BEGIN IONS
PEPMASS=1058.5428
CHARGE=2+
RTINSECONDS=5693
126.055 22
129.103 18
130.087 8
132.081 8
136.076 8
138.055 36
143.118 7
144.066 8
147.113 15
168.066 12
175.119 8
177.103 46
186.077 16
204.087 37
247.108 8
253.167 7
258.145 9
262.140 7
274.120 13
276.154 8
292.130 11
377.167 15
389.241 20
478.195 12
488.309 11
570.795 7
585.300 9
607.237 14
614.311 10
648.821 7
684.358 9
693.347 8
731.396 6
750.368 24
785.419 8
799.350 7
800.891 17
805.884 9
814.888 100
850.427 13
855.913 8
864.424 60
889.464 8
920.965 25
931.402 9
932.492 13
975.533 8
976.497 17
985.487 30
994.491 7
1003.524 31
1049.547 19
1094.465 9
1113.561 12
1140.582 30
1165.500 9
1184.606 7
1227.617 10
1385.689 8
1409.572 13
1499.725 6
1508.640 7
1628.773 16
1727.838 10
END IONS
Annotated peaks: 147.113 y_1 +K | 276.154 y_2 +E | 389.241 y_3 +L | 488.309 y_4 +V | 731.396 y_6 +NE | 889.464 y_8 +SA | 976.497 y_9 +S | 1113.561 y_10 +H | 585.300 b_4 | 785.419 b_6 +VT | 932.492 b_7 +F | 1003.524 b_8 +A | 1140.582 b_9 +H | 570.795 b_9++ | 1227.617 b_10 +S | 614.311 b_10++ | 1385.689 b_12 +SA | 693.347 b_12++ | 1499.725 b_13 +N | 750.368 b_13++ | 1628.773 b_14 +E | 814.888 b_14++ | 1727.838 b_15 +V | 864.424 b_15++ | 920.965 b_16++ +L | 985.487 b_17++ +E | 129.103 y_1-H2O | 130.087 y_1-NH3 | 258.145 y_2-H2O | 253.167 b_2-NH3 | 648.821 b_11-H2O++ | 805.884 b_14-H2O++ | 855.913 b_15-NH3++ | 975.533 a_8
Interpretation: LRE[Carbamidomethyl]EVTFAHSSANEVLEK
Probability: 0.30
Close rivals: LREE[Carbamidomethyl]VTFAHSSANEVLEK, 0.30; [Carbamidomethyl]-LREEVTFAHSSANEVLEK, 0.10

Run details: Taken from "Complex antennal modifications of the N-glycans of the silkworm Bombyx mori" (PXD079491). Sample origin: Bombyx mori. Digest: trypsin. Instrument used: Q Exactive HF. Fragmentation used: HCD.